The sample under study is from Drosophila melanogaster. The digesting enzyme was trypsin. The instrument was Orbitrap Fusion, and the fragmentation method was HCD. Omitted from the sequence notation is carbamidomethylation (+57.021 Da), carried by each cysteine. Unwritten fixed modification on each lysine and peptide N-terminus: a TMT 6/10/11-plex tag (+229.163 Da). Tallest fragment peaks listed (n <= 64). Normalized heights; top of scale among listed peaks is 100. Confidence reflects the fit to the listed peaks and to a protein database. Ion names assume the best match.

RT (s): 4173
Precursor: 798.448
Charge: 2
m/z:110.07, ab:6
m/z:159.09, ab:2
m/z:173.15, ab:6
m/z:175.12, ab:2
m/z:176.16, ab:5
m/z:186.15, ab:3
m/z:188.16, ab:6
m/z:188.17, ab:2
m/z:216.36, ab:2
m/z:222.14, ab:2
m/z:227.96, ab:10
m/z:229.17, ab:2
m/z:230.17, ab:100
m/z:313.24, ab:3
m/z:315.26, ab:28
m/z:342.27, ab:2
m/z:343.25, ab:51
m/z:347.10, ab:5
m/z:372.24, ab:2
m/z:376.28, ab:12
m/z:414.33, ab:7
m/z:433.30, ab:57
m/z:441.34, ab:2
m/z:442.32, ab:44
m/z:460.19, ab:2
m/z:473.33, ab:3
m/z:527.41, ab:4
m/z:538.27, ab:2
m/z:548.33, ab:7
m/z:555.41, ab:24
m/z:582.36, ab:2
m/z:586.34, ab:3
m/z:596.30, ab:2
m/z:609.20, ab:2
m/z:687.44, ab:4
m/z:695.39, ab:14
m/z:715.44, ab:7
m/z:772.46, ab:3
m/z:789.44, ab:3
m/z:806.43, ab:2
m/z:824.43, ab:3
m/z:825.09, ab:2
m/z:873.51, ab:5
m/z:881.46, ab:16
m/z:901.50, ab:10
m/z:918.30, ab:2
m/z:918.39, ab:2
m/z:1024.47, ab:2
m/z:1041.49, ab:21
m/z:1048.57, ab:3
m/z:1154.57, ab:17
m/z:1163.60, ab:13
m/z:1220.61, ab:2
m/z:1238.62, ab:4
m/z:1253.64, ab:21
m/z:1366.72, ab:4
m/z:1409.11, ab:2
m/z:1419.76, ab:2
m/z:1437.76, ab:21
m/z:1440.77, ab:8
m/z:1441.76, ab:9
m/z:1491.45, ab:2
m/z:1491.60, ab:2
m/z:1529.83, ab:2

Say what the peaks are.
cleaved tag: 230.17
y2: 433.30
b1: 343.25
b2: 442.32
a1: 315.26
b3: 555.41
y7: 1041.49
y9: 1253.64
y8: 1154.57
y6: 881.46
y4: 695.39
b8: 1163.60
y1: 376.28
b6: 901.50
a2: 414.33
b4: 715.44
y3: 548.33
a6: 873.51
int. CGE: 347.10
a4: 687.44
a3: 527.41
b7: 1048.57
y5: 824.43
precursor-H2O 2+: 789.44
b5: 772.46
b9: 1220.61
y7-NH3: 1024.47
int. ICGE: 460.19

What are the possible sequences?
IVICGEFDGK (near certain, 99%)

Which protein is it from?
Papilin (Ppn, Q868Z9), residues 600 to 609; number of other genes with the same peptide: 1.